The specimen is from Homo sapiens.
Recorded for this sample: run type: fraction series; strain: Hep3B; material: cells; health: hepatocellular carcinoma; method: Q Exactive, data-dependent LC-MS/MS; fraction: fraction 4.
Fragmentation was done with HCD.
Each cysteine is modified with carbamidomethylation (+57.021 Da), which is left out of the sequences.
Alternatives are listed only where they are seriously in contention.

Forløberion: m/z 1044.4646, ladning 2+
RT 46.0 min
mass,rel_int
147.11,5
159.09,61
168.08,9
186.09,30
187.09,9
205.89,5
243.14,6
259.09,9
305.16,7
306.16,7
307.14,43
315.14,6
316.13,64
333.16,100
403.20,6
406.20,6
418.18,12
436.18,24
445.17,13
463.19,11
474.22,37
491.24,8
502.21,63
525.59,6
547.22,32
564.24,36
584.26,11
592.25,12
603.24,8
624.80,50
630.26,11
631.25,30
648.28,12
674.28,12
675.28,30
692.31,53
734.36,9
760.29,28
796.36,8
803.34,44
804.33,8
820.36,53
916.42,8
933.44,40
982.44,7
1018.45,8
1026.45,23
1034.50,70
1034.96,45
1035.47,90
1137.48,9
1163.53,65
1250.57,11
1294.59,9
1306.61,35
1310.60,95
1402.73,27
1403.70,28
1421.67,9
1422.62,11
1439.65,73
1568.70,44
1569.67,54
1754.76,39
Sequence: QGFWEEFETLQQQECK selected as M+1 - 90%
Mods: only the fixed ones
Formula: C92H131N23O31S
Calculated mass: 2085.9102 Da
Bond coverage: 14 of 15
Source protein: Tyrosine-protein phosphatase non-receptor type 11 (PTPN11, Q06124)
Observed mass: 2086.915 Da (M+1 peak)
Labelled peaks: 147.11 [y_1+], 159.09 [imm. W], 168.08 [b_2-H2O+], 186.09 [b_2+], 259.09 [internal EE], 305.16 [a_3+], 307.14 [y_2+], 315.14 [b_3-H2O+], 316.13 [b_3-NH3+], 333.16 [b_3+], 418.18 [y_3-H2O+], 436.18 [y_3+], 445.17 [internal WEE], 463.19 [internal FWE], 502.21 [b_4-NH3+], 547.22 [y_4-NH3+], 564.24 [y_4+], 630.26 [b_5-H2O+], 631.25 [b_5-NH3+], 648.28 [b_5+], 674.28 [y_5-H2O+], 675.28 [y_5-NH3+], 692.31 [y_5+], 760.29 [b_6-NH3+], 803.34 [y_6-NH3+], 820.36 [y_6+], 916.42 [y_7-NH3+], 933.44 [y_7+], 1034.50 [y_8+], 1034.96 [prec-H2O++], 1163.53 [y_9+], 1310.60 [y_10+], 1422.62 [y_11-NH3+], 1439.65 [y_11+], 1568.70 [y_12+], 1754.76 [y_13+]